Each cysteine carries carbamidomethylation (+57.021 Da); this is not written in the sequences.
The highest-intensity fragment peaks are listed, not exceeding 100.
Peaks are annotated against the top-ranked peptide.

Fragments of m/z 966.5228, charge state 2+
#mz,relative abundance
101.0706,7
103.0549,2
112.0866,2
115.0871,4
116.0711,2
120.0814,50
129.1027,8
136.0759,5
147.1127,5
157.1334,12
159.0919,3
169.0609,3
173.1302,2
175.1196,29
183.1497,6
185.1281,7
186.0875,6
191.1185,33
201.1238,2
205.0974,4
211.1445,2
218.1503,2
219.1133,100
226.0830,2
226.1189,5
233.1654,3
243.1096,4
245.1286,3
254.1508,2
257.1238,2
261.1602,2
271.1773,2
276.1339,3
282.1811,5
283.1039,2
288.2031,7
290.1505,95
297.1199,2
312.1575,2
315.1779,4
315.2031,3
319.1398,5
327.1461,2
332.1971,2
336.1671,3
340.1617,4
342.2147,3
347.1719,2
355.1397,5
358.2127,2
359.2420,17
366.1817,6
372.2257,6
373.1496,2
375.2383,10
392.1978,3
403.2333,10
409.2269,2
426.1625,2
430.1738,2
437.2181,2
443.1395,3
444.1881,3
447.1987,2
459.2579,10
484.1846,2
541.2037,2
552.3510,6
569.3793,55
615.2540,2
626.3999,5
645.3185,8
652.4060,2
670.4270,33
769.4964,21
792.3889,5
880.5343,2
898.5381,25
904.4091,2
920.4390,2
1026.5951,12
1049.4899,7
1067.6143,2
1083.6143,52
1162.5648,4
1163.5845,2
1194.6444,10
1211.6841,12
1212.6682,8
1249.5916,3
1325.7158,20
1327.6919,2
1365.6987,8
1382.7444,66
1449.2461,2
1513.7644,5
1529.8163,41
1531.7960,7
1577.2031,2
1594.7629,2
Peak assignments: 101.0706 is immonium Q, 112.0866 is immonium R-NH3, 120.0814 is immonium F, 157.1334 is int(AI-CO), 173.1302 is int(VT-CO), 175.1196 is y1, 183.1497 is int(PI-CO), 185.1281 is int(AI), 186.0875 is int(QG), 191.1185 is a2, 201.1238 is int(VT), 205.0974 is int(FG), 211.1445 is int(PI), 219.1133 is b2, 233.1654 is int(IF-CO), 243.1096 is int(NQ), 261.1602 is int(IF), 271.1773 is y2-NH3, 282.1811 is int(PIA), 288.2031 is y2, 290.1505 is b3, 319.1398 is int(FGN), 332.1971 is int(FAI), 342.2147 is y3-NH3, 359.2420 is y3, 375.2383 is a4, 403.2333 is b4, 447.1987 is int(FGNQ), 552.3510 is y5-NH3, 569.3793 is y5, 670.4270 is y6, 769.4964 is y7, 880.5343 is y8-H2O, 898.5381 is y8, 1026.5951 is y9, 1083.6143 is y10, 1194.6444 is y11-NH3, 1211.6841 is y11, 1325.7158 is y12, 1382.7444 is y13, 1529.8163 is y14
Call: AFAIFGNQGQEVTPIAIR
Confidence in the match: 99%
Other contenders: none
Chemical formula: C88H138N24O25
Theoretical neutral mass: 1931.0265 Da
Error: +2.4 ppm
Explained intensity: 79%
Precursor neutral mass: 1931.031 Da

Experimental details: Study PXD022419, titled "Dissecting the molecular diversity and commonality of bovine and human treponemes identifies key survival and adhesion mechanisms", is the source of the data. Protein digestion was performed with trypsin. Spectra from Q Exactive.